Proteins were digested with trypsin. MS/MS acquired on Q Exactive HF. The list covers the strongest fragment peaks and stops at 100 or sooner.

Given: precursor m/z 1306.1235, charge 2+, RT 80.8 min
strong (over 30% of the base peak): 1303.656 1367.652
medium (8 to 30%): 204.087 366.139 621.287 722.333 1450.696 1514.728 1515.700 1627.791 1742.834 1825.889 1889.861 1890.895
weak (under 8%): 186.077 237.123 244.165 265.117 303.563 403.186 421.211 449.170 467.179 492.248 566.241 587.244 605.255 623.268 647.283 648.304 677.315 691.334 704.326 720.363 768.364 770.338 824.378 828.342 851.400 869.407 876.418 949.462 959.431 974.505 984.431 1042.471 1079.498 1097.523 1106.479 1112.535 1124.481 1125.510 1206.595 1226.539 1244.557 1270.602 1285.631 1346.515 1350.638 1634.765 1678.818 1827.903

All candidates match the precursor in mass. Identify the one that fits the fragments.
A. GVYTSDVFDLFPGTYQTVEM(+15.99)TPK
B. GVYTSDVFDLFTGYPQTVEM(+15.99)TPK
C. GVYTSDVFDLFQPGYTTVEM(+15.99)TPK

The answer is A. Matched b and y ions stand at 17 for A, 15 for B and 14 for C.

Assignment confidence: 99%
Identified fragments: 237.123 = internal YT-CO | 244.165 = y(2) | 265.117 = internal YT | 403.186 = internal TSDV | 421.211 = b(4) | 467.179 = internal YTSD | 492.248 = y(4) | 605.255 = b(6)-H2O | 621.287 = y(5) | 623.268 = b(6) | 648.304 = internal PGTYQT | 704.326 = b(7)-H2O | 720.363 = y(6) | 722.333 = b(7) | 851.400 = b(8)-H2O | 869.407 = b(8) | 949.462 = y(8) | 984.431 = b(9) | 1079.498 = b(10)-H2O | 1097.523 = b(10) | 1112.535 = y(9) | 1206.595 = y(11)-CH4SO | 1270.602 = y(11) | 1303.656 = y(12)-CH4SO | 1350.638 = y(12)-NH3 | 1367.652 = y(12) | 1514.728 = y(13) | 1627.791 = y(14) | 1742.834 = y(15)